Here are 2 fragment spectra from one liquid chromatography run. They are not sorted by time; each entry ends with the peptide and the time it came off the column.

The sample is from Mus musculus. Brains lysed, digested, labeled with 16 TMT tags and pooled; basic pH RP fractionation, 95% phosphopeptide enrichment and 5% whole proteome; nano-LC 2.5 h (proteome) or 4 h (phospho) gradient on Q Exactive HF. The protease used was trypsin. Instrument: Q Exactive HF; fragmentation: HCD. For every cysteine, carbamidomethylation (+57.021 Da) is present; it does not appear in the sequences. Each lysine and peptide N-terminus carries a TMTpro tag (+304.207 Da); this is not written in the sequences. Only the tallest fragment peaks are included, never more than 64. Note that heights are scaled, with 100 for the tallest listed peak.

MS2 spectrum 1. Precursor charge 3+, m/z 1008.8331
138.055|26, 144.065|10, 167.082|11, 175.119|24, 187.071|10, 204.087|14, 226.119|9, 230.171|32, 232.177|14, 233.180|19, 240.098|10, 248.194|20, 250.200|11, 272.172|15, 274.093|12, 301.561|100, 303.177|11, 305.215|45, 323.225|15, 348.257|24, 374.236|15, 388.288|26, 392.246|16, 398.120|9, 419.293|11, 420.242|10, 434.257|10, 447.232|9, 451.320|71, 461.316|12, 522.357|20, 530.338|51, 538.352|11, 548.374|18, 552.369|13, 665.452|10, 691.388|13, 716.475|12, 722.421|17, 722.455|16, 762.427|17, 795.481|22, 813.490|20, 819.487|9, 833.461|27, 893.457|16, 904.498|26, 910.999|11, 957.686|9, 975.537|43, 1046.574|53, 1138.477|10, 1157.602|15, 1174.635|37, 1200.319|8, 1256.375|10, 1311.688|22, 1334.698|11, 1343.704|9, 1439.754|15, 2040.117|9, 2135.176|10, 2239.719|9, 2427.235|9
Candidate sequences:
- RS(+79.97)PVS(+79.97)PQLQQQHQAAAAAFLQQR [99%]
Annotation: 1046.574 [y_10], 530.338 [b_2-H3PO4], 305.215 [tag ion], 975.537 [y_9], 1174.635 [y_11], 833.461 [y_7], 904.498 [y_8], 175.119 [y_1], 1311.688 [y_12], 762.427 [y_6], 893.457 [b_5-H3PO4], 1157.602 [y_11-NH3], 1439.754 [y_13], 691.388 [y_5], 461.316 [b_1], 303.177 [y_2], 447.232 [b_5-H3PO4(2+)]
Retention time: 75.1 min

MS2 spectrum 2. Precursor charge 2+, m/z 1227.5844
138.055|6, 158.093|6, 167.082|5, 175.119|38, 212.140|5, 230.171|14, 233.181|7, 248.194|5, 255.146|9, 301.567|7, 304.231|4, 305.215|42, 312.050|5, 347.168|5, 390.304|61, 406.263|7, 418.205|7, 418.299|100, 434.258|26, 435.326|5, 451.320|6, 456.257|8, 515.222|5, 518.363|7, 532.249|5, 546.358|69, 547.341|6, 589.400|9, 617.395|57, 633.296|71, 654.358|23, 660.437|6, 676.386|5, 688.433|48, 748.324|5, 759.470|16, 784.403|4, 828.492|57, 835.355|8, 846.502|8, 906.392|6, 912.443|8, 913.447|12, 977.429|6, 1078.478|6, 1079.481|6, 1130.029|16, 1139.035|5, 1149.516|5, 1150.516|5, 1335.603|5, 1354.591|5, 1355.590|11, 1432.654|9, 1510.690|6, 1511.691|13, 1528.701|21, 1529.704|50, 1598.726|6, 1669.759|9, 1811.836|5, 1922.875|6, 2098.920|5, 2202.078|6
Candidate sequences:
- IQAAAS(+79.97)PPANATAASDTNAGDR [99%]
Annotation: 418.299 [b_1], 633.296 [y_6], 546.358 [b_2], 390.304 [a_1], 828.492 [b_6-H3PO4], 617.395 [b_3], 688.433 [b_4], 305.215 [tag ion], 175.119 [y_1], 1528.701 [y_16], 759.470 [b_5], 589.400 [a_3], 835.355 [y_8], 418.205 [y_4], 518.363 [a_2], 906.392 [y_9], 1079.481 [y_11+i], 1510.690 [y_16-H2O], 660.437 [a_4], 158.093 [y_1-NH3], 977.429 [y_10], 1078.478 [y_11], 347.168 [y_3], 1150.516 [y_12+i], 748.324 [y_7], 515.222 [y_5-NH3], 1149.516 [y_12], 532.249 [y_5]
Retention time: 43.2 min